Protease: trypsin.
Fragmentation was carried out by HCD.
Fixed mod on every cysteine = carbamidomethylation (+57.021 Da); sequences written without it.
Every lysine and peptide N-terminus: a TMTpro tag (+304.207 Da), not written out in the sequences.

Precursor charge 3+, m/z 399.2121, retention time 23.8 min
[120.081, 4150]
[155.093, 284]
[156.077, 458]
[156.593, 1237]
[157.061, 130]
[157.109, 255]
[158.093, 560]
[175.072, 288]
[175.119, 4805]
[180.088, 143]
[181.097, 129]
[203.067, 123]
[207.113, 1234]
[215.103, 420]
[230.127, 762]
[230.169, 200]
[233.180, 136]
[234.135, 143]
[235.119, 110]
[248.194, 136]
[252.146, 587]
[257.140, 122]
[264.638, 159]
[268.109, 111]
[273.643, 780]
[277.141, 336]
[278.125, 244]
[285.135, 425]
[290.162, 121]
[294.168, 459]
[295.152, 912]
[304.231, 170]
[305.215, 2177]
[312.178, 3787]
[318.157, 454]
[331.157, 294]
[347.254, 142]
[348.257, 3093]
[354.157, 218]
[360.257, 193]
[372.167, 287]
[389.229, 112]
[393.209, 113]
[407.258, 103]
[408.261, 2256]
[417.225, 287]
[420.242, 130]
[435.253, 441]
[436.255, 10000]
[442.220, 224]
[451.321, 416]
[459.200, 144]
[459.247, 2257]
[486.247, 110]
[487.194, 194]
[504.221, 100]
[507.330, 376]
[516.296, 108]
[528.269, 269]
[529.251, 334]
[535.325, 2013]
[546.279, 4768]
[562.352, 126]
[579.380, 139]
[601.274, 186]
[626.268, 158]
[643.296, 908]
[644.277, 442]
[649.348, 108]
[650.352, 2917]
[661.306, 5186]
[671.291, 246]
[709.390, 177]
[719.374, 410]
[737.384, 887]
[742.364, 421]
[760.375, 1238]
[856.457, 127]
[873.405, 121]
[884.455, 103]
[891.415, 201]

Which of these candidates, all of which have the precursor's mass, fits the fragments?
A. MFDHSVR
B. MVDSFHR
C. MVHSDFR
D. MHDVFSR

Pick B, MVDSFHR. Matched b and y ions by option: 3 for A, 15 for B, 6 for C and 3 for D.

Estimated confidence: 0.99
Peaks accounted for:
imm. F: 120.081
y2++: 156.593
y1-H2O+: 157.109
y1-NH3+: 158.093
int. DS-CO: 175.072
y1+: 175.119
int. DS: 203.067
int. VD: 215.103
y3++: 230.127
int. FH-CO: 257.140
y4-H2O++: 264.638
y4++: 273.643
int. FH: 285.135
y2-H2O+: 294.168
y2-NH3+: 295.152
intact tag: 305.215
y2+: 312.178
y5++: 331.157
int. SFH-H2O: 354.157
int. SFH: 372.167
precursor-H2O+++: 393.209
a1+: 408.261
b1+: 436.255
y3-NH3+: 442.220
y3+: 459.247
int. DSFH: 487.194
a2+: 507.330
y4-H2O+: 528.269
y4-NH3+: 529.251
b2+: 535.325
y4+: 546.279
y5-H2O+: 643.296
y5-NH3+: 644.277
b3+: 650.352
y5+: 661.306
a4+: 709.390
b4-H2O+: 719.374
b4+: 737.384
y6-H2O+: 742.364
y6+: 760.375
a5+: 856.457
b5+: 884.455